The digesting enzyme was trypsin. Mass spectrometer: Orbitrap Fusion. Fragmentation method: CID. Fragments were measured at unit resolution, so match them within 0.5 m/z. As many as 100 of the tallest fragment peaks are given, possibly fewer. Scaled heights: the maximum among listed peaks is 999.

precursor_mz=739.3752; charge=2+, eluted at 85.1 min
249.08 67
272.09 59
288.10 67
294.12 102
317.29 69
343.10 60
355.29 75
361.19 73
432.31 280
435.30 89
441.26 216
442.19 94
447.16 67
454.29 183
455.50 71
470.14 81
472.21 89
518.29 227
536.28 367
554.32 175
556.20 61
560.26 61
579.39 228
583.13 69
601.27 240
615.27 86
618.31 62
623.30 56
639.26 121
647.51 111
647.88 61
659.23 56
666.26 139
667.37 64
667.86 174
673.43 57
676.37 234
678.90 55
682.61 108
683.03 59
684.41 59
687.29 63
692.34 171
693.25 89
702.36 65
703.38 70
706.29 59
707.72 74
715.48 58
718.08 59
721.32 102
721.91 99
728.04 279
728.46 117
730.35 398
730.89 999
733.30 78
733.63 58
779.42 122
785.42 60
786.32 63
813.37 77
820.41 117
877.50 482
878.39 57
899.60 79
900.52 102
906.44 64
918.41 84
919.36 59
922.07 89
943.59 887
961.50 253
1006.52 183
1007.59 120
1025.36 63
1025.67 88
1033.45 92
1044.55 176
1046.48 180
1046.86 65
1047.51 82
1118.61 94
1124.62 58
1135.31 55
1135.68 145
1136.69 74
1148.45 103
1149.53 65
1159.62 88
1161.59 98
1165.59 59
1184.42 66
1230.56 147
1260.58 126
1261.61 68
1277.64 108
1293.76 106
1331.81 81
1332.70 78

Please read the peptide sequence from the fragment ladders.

The precursor is at m/z 739.3752, its charge is 2+, and its neutral mass is 1476.736 Da.

y ladder from the C-terminus, baseline water + proton = 19.018:
y? 317.29: +298.27 = a stretch of undetermined residues
y? 432.31: +115.02 = D
y? 579.39: +147.08 = F
y? 692.34: +112.95 = L/I
y? 820.41: +128.07 = K/Q
y? 877.50: +57.09 = G
y? 1006.52: +129.02 = E
y? 1135.68: +129.16 = E
y? 1293.76: +158.08 = possibly A + S, or G + T (order not shown)
Going from the last y ion to the whole peptide (MH+): 183.98 = possibly A + L/I, or P + S (order not shown)

The b series is read from the N-terminus and starts from a proton (1.007):
b? 272.09: +271.08 = possibly D + R (order not shown)
b? 343.10: +71.01 = A
b? 472.21: +129.11 = E
b? 601.27: +129.06 = E
b? 786.32: +185.05 = possibly A + N, or G + K/Q (order not shown)
b? 1046.48: +260.16 = possibly E + M, or F + L/I, or L/I + M(+15.99), or P + Y (order not shown)
b? 1161.59: +115.11 = D
b? 1260.58: +98.99 = V
From the last b ion to the whole peptide (MH+, less water): 199.15 = possibly A + K/Q (order not shown)

Joining the ladders at b 272.09 and y 1293.76: 87.10 = S

Reading, N- to C-terminus: {183.98}SAEEG(K/Q)LFDV{199.15} (unresolved stretches are given as masses). Mass does not tell L from I, so L stands for either.

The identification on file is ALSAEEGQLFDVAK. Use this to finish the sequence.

183.98 = AL (calculated 184.121)
199.15 = AK (calculated 199.132)
Calculated mass 1476.746 Da; observed 1476.736 Da.

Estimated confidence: 99%
Explained peaks:
272.09,b3
317.29,y3
343.10,b4
432.31,y4
454.29,b5-18
472.21,b5
579.39,y5
601.27,b6
647.51,y12^2
692.34,y6
693.25,y6+i
730.35,precursor-18^2
786.32,b8
820.41,y7
877.50,y8
878.39,y8+i
1006.52,y9
1007.59,y9+i
1046.48,b10
1135.68,y10
1136.69,y10+i
1161.59,b11
1260.58,b12
1261.61,b12+i
1293.76,y12